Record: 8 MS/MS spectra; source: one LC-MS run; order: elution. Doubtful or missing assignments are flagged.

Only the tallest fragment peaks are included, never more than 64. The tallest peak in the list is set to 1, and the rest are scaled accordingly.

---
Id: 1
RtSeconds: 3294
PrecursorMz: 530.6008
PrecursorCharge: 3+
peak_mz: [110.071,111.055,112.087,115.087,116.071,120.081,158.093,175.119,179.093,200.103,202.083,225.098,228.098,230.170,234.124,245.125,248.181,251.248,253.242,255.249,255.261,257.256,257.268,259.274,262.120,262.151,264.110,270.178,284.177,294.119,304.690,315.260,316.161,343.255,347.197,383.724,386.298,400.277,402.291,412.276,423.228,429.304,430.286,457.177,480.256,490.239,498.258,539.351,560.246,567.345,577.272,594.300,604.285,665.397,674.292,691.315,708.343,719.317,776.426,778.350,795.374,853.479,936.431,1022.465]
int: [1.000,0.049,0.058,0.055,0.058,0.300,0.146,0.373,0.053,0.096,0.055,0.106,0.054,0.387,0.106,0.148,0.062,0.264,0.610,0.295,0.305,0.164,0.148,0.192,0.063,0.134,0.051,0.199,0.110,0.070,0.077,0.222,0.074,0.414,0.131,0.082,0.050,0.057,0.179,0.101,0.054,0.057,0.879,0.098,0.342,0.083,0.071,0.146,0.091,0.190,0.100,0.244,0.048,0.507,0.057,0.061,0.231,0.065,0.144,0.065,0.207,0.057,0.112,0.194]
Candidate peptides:
1) (tmt)-LSHSGTSN(-nh3)NFASR - 0.25
2) (tmt)-LSHSGTSNN(-nh3)FASR - 0.15
3) none of these - 0.60
Same sequence; the site is what is uncertain.
Neutral mass: 1588.781 Da
What each peak is, assuming the first: 110.071 immonium H, 430.286 b2, 343.255 b1, 230.170 tag ion, 175.119 y1, 480.256 y4, 120.081 immonium F, 594.300 y5, 708.343 b12++, 315.260 a1, 567.345 b3, 402.291 a2, 245.125 y2-NH3, 539.351 a3, 158.093 y1-NH3, 262.151 y2, 347.197 b5-H2O++, 284.177 b3++, 234.124 NF-CO internal, 225.098 SH internal, 412.276 b2-H2O, 577.272 y5-NH3, 490.239 b8-NH3++, 316.161 y3-NH3, 778.350 y7, 262.120 NF internal, 691.315 y6, 112.087 immonium R-NH3, 674.292 y6-NH3

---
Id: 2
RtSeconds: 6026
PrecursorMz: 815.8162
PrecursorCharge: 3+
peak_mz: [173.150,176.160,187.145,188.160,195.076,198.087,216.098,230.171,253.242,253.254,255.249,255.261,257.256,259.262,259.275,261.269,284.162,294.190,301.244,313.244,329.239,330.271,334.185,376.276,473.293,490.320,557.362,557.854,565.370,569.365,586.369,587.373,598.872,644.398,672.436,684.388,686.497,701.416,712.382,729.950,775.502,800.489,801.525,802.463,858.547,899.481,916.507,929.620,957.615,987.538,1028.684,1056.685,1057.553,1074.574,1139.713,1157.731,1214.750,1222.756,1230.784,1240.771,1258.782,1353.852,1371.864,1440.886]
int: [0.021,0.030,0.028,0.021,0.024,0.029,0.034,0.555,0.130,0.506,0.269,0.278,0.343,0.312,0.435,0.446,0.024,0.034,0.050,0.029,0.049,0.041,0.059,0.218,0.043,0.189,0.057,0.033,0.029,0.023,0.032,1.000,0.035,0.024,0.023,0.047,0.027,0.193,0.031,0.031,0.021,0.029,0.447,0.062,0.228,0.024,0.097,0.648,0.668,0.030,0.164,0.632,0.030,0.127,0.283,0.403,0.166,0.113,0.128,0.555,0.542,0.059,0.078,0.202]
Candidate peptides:
1) (tmt)-VK(tmt)N(deam)GVVTTISANTNPNK(tmt) - 0.99
Theoretical neutral mass: 2444.4207 Da
Matched intensity: 69%
Neutral mass: 2444.427 Da
What each peak is: 587.373 y3, 957.615 b5, 929.620 a5, 1056.685 b6, 230.171 tag ion, 1240.771 b8-H2O, 1258.782 b8, 801.525 b3, 1157.731 b7, 1139.713 b7-H2O, 858.547 b4, 376.276 y1, 1440.886 b10-H2O, 701.416 y4, 490.320 y2, 1028.684 a6, 1230.784 a8, 1074.574 y8, 916.507 y6, 1371.864 b9, 802.463 y5, 1353.852 b9-H2O, 301.244 a1, 329.239 b1, 684.388 y4-NH3, 473.293 y2-NH3, 216.098 NT internal, 294.190 y3++, 729.950 b10++, 1057.553 y8-NH3, 987.538 y7, 198.087 NT-H2O internal, 686.497 b2, 899.481 y6-NH3, 569.365 y3-H2O

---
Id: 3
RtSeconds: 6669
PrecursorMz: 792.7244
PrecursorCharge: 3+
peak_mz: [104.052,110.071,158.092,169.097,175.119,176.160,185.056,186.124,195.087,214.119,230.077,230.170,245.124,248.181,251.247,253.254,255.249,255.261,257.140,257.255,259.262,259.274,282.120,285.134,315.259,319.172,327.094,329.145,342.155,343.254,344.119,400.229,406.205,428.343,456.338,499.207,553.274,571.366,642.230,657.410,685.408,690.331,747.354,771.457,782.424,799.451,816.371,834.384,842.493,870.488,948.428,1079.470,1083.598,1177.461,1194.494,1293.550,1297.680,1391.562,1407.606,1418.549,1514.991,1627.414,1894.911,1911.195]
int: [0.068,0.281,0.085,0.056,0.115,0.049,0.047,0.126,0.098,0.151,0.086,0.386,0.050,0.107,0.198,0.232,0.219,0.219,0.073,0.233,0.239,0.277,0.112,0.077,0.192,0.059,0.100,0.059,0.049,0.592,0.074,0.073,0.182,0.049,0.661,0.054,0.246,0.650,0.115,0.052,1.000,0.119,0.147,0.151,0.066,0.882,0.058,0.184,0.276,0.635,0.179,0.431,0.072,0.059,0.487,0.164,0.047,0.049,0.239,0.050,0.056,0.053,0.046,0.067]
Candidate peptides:
1) (tmt)-IIN(deam)NNAVNVDMNSGHFSGSR - 0.98
Theoretical neutral mass: 2375.1491 Da
Matched intensity: 78%
Neutral mass: 2375.151 Da
What each peak is: 685.408 b4, 799.451 b5, 456.338 b2, 571.366 b3, 870.488 b6, 343.254 b1, 1194.494 y11, 1079.470 y10, 230.170 tag ion, 110.071 immonium H, 842.493 a6, 553.274 y5, 1407.606 y13, 315.259 a1, 834.384 y8, 406.205 y4, 948.428 y9, 771.457 a5, 214.119 VN internal, 747.354 y7, 186.124 VN-CO internal, 690.331 y6, 175.119 y1, 282.120 SGH internal, 195.087 GH internal, 230.077 N(deam)N internal, 158.092 y1-NH3, 285.134 HF internal, 344.119 N(deam)NN internal, 257.140 HF-CO internal, 1083.598 b8, 104.052 immonium M, 782.424 b5-NH3, 319.172 y3, 1177.461 y11-NH3, 329.145 NVD internal, 816.371 y8-H2O, 657.410 a4, 245.124 y2-NH3, 428.343 a2, 342.155 GHF internal

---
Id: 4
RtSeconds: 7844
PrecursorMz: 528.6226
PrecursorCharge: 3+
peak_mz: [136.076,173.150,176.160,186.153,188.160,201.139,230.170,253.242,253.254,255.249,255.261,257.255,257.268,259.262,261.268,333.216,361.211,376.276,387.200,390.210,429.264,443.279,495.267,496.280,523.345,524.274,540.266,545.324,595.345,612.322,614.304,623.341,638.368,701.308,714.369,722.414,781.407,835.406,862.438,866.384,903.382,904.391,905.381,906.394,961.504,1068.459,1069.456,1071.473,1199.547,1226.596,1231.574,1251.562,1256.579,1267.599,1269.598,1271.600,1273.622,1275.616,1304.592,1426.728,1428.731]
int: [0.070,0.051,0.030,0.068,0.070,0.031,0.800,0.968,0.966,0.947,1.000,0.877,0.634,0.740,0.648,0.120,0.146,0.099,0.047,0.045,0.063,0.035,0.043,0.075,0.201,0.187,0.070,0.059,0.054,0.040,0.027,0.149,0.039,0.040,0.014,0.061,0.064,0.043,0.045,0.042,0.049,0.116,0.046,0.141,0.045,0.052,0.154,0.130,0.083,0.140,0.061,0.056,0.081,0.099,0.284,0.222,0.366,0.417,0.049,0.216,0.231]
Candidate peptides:
1) (tmt)-MYVVTTDFK(tmt) plus a sodium ion in place of a proton (+21.982 Da), site not determined - 0.40
2) none of these - 0.60
Neutral mass: 1582.846 Da
What each peak is: 230.170 tag ion, 523.345 y2, 524.274 b2, 623.341 b3, 361.211 b1, 333.216 a1, 376.276 y1, 496.280 a2, 136.076 immonium Y, 722.414 b4, 595.345 a3, 961.504 y6, 862.438 y5, 612.322 y8++

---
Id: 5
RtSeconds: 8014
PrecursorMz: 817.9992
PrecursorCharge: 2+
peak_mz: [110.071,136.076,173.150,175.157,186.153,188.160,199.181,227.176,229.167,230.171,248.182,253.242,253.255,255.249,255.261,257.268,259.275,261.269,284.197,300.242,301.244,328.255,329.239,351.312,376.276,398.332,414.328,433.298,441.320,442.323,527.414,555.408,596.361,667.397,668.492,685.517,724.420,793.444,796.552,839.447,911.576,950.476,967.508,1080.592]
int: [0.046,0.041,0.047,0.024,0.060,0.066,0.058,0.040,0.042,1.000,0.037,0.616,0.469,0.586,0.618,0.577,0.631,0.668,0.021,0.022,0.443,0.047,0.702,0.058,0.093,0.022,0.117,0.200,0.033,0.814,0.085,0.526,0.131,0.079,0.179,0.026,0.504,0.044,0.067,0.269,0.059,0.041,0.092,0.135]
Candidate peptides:
1) (tmt)-VLILQN(deam)GAYGK(tmt) - 0.99
Theoretical neutral mass: 1633.9809 Da
Matched intensity: 54%
Neutral mass: 1633.984 Da
What each peak is: 230.171 tag ion, 442.323 b2, 329.239 b1, 555.408 b3, 724.420 y5, 301.244 a1, 839.447 y6, 433.298 y2, 668.492 b4, 1080.592 y8, 596.361 y3, 414.328 a2, 376.276 y1, 967.508 y7, 527.414 a3, 667.397 y4, 796.552 b5, 911.576 b6, 199.181 LI-CO internal, 950.476 y7-NH3, 136.076 immonium Y, 227.176 LI internal

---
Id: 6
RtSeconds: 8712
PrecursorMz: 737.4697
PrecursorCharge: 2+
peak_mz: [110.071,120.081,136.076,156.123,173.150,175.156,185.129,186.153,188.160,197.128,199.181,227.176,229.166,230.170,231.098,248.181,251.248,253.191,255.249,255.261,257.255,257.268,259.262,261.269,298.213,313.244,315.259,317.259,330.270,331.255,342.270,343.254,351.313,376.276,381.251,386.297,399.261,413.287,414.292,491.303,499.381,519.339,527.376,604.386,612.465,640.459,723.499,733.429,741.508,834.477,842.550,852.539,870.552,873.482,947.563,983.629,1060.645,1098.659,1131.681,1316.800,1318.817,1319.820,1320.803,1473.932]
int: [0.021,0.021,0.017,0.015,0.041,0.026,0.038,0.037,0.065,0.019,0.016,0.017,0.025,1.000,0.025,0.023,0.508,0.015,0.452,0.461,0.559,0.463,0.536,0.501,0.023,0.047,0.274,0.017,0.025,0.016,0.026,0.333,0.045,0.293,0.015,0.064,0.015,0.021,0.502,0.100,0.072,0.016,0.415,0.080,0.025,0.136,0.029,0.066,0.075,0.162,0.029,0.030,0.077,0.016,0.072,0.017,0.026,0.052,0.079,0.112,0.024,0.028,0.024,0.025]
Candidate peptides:
1) (tmt)-IALITEIDK(tmt) - 0.99
Theoretical neutral mass: 1472.9220 Da
Matched intensity: 48%
Neutral mass: 1472.925 Da
What each peak is: 230.170 tag ion, 414.292 b2, 527.376 b3, 343.254 b1, 376.276 y1, 315.259 a1, 834.477 y5, 640.459 b4, 491.303 y2, 604.386 y3, 1131.681 y8, 870.552 b6, 741.508 b5, 499.381 a3, 947.563 y6, 733.429 y4, 386.297 a2, 1098.659 b8, 852.539 b6-H2O, 842.550 a6, 723.499 b5-H2O, 1060.645 y7, 1473.932 p, 612.465 a4, 298.213 ALI internal, 983.629 b7, 399.261 ALIT internal

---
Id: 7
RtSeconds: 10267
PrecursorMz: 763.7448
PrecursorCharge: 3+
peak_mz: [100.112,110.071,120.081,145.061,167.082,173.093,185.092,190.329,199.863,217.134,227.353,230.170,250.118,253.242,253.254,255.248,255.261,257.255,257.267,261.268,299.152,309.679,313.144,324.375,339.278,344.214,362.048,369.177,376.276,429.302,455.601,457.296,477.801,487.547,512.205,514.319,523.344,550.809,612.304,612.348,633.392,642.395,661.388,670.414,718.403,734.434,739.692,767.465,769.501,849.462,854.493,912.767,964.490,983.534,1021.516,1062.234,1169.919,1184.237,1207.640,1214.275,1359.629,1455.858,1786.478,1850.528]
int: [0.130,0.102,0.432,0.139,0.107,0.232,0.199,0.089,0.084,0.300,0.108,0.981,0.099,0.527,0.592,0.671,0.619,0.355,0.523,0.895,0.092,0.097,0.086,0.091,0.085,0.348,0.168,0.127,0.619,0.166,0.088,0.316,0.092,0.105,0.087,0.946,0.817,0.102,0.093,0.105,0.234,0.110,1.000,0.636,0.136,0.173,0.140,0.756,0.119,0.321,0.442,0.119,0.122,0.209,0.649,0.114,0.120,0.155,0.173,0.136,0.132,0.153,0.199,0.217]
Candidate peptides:
1) (tmt)-NLGFTSN(deam)GLTAESPFFK(tmt) - 0.90
Theoretical neutral mass: 2288.2094 Da
Matched intensity: 52%
Neutral mass: 2288.213 Da
What each peak is: 661.388 b4, 230.170 tag ion, 514.319 b3, 523.344 y2, 767.465 y4, 1021.516 b8, 670.414 y3, 376.276 y1, 854.493 y5, 120.081 immonium F, 344.214 b1, 849.462 b6, 457.296 b2, 633.392 a4, 173.093 TA internal, 983.534 y6, 185.092 SP internal, 429.302 a2, 964.490 b7, 167.082 SP-H2O internal

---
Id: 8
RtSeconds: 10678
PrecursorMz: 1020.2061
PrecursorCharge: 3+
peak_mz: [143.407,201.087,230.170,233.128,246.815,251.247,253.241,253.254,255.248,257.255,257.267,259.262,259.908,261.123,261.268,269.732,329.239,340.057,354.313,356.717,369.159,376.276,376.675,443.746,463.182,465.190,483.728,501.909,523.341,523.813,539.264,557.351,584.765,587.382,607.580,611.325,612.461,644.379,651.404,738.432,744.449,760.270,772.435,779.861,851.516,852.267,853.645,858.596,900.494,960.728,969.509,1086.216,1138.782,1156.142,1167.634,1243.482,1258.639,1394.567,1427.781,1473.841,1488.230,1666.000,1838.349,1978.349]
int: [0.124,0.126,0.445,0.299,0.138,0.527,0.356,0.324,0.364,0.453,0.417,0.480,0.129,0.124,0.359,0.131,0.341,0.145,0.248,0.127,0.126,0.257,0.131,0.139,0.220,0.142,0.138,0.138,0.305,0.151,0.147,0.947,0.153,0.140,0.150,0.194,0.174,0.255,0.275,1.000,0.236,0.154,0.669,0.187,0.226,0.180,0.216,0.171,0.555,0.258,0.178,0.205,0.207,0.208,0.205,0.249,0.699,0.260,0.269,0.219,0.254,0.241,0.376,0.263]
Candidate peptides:
1) (tmt)-VLDSQQGTAEISSSPYSN(deam)ILSQFK(tmt) - 0.85
2) none of these - 0.15
Theoretical neutral mass: 3057.5912 Da
Matched intensity: 35%
Neutral mass: 3057.596 Da
What each peak is: 738.432 y4, 557.351 b3, 1258.639 b10, 772.435 b5, 900.494 b6, 230.170 tag ion, 329.239 b1, 523.341 y2, 651.404 y3, 376.276 y1, 644.379 b4, 851.516 y5, 463.182 PYSN(deam) internal

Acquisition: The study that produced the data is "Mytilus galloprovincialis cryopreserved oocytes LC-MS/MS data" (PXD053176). Biological source: Mytilus galloprovincialis. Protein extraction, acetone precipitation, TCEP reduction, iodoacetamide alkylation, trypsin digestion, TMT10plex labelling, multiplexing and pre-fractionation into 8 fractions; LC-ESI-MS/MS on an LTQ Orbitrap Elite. Sample details: material: oocytes; multiplexed conditions: seawater control, DMSO 1.5 M, ethylene glycol 1.5 M, each cryoprotectant with flash freezing or monitored slow freezing; fraction: 6. The enzyme used for digestion was trypsin. Instrument = LTQ Orbitrap Elite.